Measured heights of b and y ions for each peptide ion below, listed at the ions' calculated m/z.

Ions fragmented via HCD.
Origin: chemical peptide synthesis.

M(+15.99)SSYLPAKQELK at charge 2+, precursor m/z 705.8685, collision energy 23
147.11 : 110 y1
235.07 : 210 b2
260.20 : 230 y2
322.11 : 70 b3
389.24 : 20 y3
485.17 : 160 b4
517.30 : 40 y4
576.27 : 40 b10^2
588.83 : 160 y10^2
598.25 : 280 b5
632.35 : 40 y11^2
632.82 : 30 b11^2
645.39 : 40 y5
716.43 : 10 y6
813.48 : 999 y7
926.57 : 200 y8
1089.63 : 160 y9
1151.54 : 170 b10
1176.66 : 120 y10
1263.69 : 10 y11
1264.62 : 90 b11

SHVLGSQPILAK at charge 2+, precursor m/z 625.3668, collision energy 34
147.11 : 90 y1
218.15 : 100 y2
225.10 : 999 b2
324.17 : 559 b3
331.23 : 100 y3
403.71 : 50 b8^2
437.25 : 70 b4
460.25 : 10 b9^2
494.27 : 40 b5
541.37 : 230 y5
581.30 : 20 b6
581.85 : 30 y11^2
709.36 : 130 b7
756.46 : 30 y7
813.48 : 200 y8
919.50 : 40 b9
926.57 : 290 y9
1025.64 : 180 y10

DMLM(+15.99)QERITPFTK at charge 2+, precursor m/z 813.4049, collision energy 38
147.11 : 709 y1
247.07 : 769 b2
248.16 : 999 y2
360.16 : 270 b3
395.23 : 170 y3
460.70 : 60 b7^2
492.28 : 569 y4
593.33 : 160 y5
862.51 : 90 y7
920.40 : 180 b7
991.56 : 210 y8
1119.62 : 160 y9
1134.53 : 190 b9

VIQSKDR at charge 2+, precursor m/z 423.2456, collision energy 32
175.12 : 559 y1
213.16 : 130 b2
290.15 : 70 y2
317.17 : 60 y5^2
341.22 : 30 b3
373.71 : 220 y6^2
418.24 : 80 y3
505.27 : 579 y4
633.33 : 999 y5
671.37 : 20 b6
746.42 : 150 y6

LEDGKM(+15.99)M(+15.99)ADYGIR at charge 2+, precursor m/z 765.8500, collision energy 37
175.12 : 250 y1
243.13 : 190 b2
288.20 : 30 y2
345.22 : 130 y3
358.16 : 70 b3
508.29 : 999 y4
543.28 : 50 b5
558.76 : 30 y9^2
587.27 : 40 y10^2
623.31 : 170 y5
644.79 : 30 y11^2
694.35 : 280 y6
841.39 : 140 y7
1116.52 : 20 y9
1288.57 : 20 y11

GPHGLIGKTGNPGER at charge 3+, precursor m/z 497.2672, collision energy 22
458.24 : 500 y4
599.83 : 999 y12^2
668.36 : 500 y13^2

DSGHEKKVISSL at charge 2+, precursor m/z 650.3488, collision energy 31
110.07 : 500 imm. H
132.10 : 158 y1
203.07 : 79 b2
219.13 : 605 y2
306.17 : 368 y3
391.69 : 79 b7^2
397.15 : 447 b4
419.25 : 79 y4
441.23 : 342 b8^2
497.77 : 789 b9^2
520.81 : 368 y9^2
526.19 : 394 b5
541.29 : 999 b10^2
549.32 : 289 y10^2
584.80 : 894 b11^2
592.84 : 920 y11^2
646.41 : 105 y6
654.28 : 237 b6
774.51 : 210 y7
782.38 : 368 b7
881.45 : 447 b8
903.55 : 210 y8
994.53 : 552 b9

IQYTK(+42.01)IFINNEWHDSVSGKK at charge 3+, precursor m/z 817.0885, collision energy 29
147.11 : 120 y1
242.15 : 999 b2
332.23 : 80 y3
405.21 : 160 b3
419.26 : 150 y4
429.23 : 40 y8^2
522.27 : 40 y9^2
605.36 : 160 y6
643.81 : 40 y11^2
676.37 : 30 b5
700.83 : 180 y12^2
720.39 : 170 y7
757.37 : 260 y13^2
830.91 : 709 y14^2
857.45 : 250 y8
887.45 : 539 y15^2
972.50 : 400 y16^2
1023.03 : 430 y17^2
1043.53 : 210 y9
1104.56 : 979 y18^2
1172.57 : 80 y10
1286.61 : 130 y11
1400.66 : 260 y12
1513.74 : 80 y13
1660.81 : 130 y14
1773.89 : 30 y15

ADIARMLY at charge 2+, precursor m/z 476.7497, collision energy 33
182.08 : 360 y1
187.07 : 180 b2
264.15 : 40 b5^2
295.17 : 40 y2
300.16 : 40 b3
383.72 : 20 y6^2
527.29 : 230 b5
582.31 : 190 y4
653.34 : 999 y5
658.33 : 300 b6
766.43 : 569 y6
771.42 : 190 b7
881.45 : 230 y7

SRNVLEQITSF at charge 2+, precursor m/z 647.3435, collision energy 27
166.09 : 350 y1
244.14 : 20 b2
253.12 : 809 y2
350.19 : 70 b6^2
354.17 : 280 y3
358.18 : 10 b3
414.22 : 310 b7^2
457.25 : 110 b4
467.25 : 50 y4
470.76 : 160 b8^2
521.29 : 509 b9^2
564.80 : 50 b10^2
570.34 : 330 b5
595.31 : 50 y5
699.38 : 390 b6
724.35 : 20 y6
827.44 : 839 b7
940.52 : 999 b8
1041.57 : 679 b9
1128.60 : 140 b10

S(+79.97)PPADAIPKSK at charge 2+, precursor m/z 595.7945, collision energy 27
147.11 : 50 y1
234.14 : 140 y2
265.06 : 30 b2
362.11 : 30 b3
362.24 : 30 y3
433.15 : 20 b4
459.29 : 829 y4
463.77 : 400 y9^2
512.30 : 999 y10^2
548.18 : 20 b5
572.38 : 150 y5
619.21 : 20 b6
643.41 : 220 y6
732.30 : 10 b7
758.44 : 250 y7
829.48 : 460 y8
926.53 : 669 y9

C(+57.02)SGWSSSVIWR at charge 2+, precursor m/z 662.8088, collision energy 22
175.12 : 110 y1
248.07 : 320 b2
305.09 : 300 b3
361.20 : 240 y2
474.28 : 220 y3
491.17 : 280 b4
573.35 : 80 y4
578.20 : 120 b5
660.38 : 180 y5
665.23 : 30 b6
747.41 : 350 y6
752.27 : 20 b7
834.45 : 999 y7
851.34 : 50 b8
964.42 : 80 b9
1020.53 : 260 y8
1077.55 : 500 y9
1150.50 : 30 b10
1164.58 : 80 y10